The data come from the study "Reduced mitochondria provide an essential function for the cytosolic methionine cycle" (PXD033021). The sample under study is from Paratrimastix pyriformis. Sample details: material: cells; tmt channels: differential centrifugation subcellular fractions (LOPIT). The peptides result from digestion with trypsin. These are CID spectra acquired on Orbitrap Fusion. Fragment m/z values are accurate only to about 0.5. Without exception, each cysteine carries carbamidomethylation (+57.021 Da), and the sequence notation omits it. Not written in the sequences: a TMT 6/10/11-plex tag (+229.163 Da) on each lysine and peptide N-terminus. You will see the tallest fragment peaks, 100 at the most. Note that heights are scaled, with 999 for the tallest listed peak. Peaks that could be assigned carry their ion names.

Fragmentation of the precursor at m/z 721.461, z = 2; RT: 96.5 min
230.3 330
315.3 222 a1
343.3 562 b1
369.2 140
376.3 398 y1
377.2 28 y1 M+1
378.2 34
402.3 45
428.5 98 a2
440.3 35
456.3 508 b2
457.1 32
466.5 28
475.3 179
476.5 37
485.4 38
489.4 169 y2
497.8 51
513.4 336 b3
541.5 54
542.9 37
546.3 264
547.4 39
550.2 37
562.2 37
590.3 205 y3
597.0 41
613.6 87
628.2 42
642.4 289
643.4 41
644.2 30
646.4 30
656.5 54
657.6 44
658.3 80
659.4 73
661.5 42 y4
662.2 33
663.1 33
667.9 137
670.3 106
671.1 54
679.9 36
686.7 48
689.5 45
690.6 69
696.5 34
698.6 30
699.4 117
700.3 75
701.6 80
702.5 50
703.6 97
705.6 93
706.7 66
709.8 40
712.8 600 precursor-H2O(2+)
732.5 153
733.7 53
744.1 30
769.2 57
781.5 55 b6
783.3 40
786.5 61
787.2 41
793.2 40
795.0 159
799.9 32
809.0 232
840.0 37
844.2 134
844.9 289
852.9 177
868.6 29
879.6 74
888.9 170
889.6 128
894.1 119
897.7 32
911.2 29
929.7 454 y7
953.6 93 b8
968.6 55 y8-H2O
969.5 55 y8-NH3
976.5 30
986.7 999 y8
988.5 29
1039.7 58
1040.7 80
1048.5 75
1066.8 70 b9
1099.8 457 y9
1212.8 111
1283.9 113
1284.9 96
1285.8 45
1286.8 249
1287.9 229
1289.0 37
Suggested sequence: LIGPNGATLK - high
Chemical formula: C60[13C]8H118N14[15N]2O17; Calculated mass: 1440.9070 Da; Cleavages seen: 7 of 9; From protein: KRR1 small subunit processome component (PAPYR_3684, A0ABQ8UPA3); Location: 163-172; Taxon: Paratrimastix pyriformis